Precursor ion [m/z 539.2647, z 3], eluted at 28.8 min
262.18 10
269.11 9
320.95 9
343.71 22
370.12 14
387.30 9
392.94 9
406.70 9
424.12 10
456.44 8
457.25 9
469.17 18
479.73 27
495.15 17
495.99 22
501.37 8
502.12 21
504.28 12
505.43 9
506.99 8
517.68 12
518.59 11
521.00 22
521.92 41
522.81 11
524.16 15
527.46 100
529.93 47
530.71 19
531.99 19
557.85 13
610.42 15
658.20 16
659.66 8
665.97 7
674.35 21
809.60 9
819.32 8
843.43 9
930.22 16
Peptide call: HLHNPSSGQNFQHL
Confidence: fair
Competing matches: n/a
Assignments:
262.18 10 unassigned
269.11 9 y2
320.95 9 unassigned
343.71 22 b6(2+)
370.12 14 b3-18
387.30 9 b7(2+)
392.94 9 unassigned
406.70 9 b8-18(2+)
424.12 10 unassigned
456.44 8 unassigned
457.25 9 unassigned
469.17 18 unassigned
479.73 27 b9(2+)
495.15 17 unassigned
495.99 22 unassigned
501.37 8 unassigned
502.12 21 b4
504.28 12 unassigned
505.43 9 unassigned
506.99 8 unassigned
517.68 12 unassigned
518.59 11 unassigned
521.00 22 unassigned
521.92 41 unassigned
522.81 11 unassigned
524.16 15 unassigned
527.46 100 unassigned
529.93 47 unassigned
530.71 19 unassigned
531.99 19 unassigned
557.85 13 y10(2+)
610.42 15 b11(2+)
658.20 16 y5
659.66 8 unassigned
665.97 7 unassigned
674.35 21 b12(2+) or y12-18(2+)
809.60 9 unassigned
819.32 8 unassigned
843.43 9 y7
930.22 16 y8

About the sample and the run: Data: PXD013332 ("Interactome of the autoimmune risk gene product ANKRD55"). The sample is from Homo sapiens. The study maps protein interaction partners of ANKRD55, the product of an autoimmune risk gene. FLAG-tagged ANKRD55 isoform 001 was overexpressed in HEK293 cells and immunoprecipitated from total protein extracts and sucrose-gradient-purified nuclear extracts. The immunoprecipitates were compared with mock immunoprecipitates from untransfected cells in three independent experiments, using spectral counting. Sample details: strain: HEK293; material: cells; genotype: overexpression of FLAG-ANKRD55 isoform 001; extract: total protein extract, FLAG immunoprecipitate; method: nanoLC-MS/MS, LTQ Orbitrap XL, DDA CID. Proteolysis was carried out with trypsin. Ion dissociation was performed by CID. Fragments were measured at unit resolution, so match them within 0.5 m/z.